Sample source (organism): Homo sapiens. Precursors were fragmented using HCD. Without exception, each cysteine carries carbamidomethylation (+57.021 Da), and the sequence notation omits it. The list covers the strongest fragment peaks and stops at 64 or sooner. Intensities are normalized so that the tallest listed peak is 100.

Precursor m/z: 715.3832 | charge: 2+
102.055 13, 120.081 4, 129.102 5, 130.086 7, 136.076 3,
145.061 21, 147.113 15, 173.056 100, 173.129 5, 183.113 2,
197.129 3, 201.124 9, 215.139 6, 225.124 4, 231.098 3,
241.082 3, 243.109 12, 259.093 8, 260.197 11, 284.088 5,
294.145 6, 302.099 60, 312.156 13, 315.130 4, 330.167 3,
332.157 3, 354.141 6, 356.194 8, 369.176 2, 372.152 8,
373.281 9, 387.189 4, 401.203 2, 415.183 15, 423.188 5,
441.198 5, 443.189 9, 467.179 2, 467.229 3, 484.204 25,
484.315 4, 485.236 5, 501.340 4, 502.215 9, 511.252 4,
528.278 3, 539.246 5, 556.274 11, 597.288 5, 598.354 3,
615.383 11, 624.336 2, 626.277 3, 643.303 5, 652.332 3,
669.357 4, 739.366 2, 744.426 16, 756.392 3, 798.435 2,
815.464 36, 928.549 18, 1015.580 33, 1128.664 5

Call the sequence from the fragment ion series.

The precursor ion at m/z 715.3832 carries charge 2+, so its neutral mass is 1428.752 Da.

With water plus a proton (19.018) as the starting point, the y ladder from the C-terminus reads:
y1 147.113: +128.095 = K
y2 260.197: +113.084 = L/I
y3 373.281: +113.084 = L/I
y4 501.340: +128.059 = Q
y5 615.383: +114.043 = N
y6 744.426: +129.043 = E
y7 815.464: +71.038 = A
y8 928.549: +113.085 = L/I
y9 1015.580: +87.031 = S
y10 1128.664: +113.084 = L/I
From the last y ion up to MH+: 301.10 = a gap that could be D + W

Starting from a proton (1.007), the b series reads from the N-terminus:
b? 173.056: +172.049 = a gap that could be D + G
b? 302.099: +129.043 = E
b? 415.183: +113.084 = L/I
b? 502.215: +87.032 = S

Partial sequence: <gap 172.049>ELSLAENQLLK. L is written for L/I.

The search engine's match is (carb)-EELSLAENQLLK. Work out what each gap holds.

Gap 172.049 -> (carb)-E (172.048)
Whole peptide: calculated 1428.746 Da, measured 1428.752.

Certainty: almost certain
Ion assignments:
  173.056 b1+
  302.099 b2+
  815.464 y7+
  1015.580 y9+
  484.204 b4-H2O+
  145.061 a1+
  928.549 y8+
  744.426 y6+
  147.113 y1+
  415.183 b3+
  102.055 immonium E
  312.156 internal ELS-H2O
  243.109 internal NQ
  615.383 y5+
  260.197 y2+
  373.281 y3+
  201.124 internal LS
  502.215 b4+
  443.189 internal AENQ
  372.152 internal ENQ
  356.194 internal NQL
  130.086 y1-NH3+
  354.141 internal ENQ-H2O
  1128.664 y10+
  485.236 internal ENQL
  173.129 internal LS-CO
  597.288 b5-H2O+
  284.088 b2-H2O+
  129.102 y1-H2O+
  484.315 y4-NH3+
  315.130 internal AEN
  501.340 y4+
  387.189 a3+
  598.354 y5-NH3+
  330.167 internal ELS
  401.203 internal SLAE
  183.113 internal LS-H2O
  798.435 y7-NH3+